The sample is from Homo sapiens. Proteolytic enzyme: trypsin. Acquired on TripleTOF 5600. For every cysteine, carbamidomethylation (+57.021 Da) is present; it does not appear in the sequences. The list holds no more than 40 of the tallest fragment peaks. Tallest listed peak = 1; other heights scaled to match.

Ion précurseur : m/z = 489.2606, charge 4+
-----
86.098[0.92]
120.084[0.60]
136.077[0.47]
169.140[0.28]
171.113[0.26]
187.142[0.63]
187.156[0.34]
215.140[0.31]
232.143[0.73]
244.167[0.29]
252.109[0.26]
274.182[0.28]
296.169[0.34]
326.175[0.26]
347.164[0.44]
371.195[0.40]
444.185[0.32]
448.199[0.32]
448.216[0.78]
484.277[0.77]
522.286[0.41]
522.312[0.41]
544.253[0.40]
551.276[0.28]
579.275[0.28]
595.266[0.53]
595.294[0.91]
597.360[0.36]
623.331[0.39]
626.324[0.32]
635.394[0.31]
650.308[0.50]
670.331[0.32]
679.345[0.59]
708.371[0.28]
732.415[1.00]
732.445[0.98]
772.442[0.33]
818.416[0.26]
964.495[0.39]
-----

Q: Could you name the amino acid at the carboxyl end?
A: Arginine (R).

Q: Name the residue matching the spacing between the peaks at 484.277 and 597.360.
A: The difference is 113.083, which corresponds to leucine or isoleucine (L/I), residue mass 113.084.

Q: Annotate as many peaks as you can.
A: 232.143 = y2 | 347.164 = y3 | 448.216 = y4 | 595.294 = y5 | 708.371 = y6 | 964.495 = y8 | 551.276 = y9++ | 679.345 = y12++ | 171.113 = b2 | 484.277 = b5 | 597.360 = b6 | 818.416 = y7-H2O | 670.331 = y12-H2O++ | 252.109 = int(NH) | 371.195 = int(GLEA) | 86.098 = imm. L/I | 120.084 = imm. F

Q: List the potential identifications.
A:
#1 LGLEALAANHQQLFTDGR, very strong

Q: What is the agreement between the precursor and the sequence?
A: +3.3 ppm, based on a calculated m/z of 489.2590.

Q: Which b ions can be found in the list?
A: b2, b5 and b6.

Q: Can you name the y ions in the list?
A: y2, y3, y4, y5, y6, y8, y9 and y12.

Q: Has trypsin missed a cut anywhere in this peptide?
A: No, none.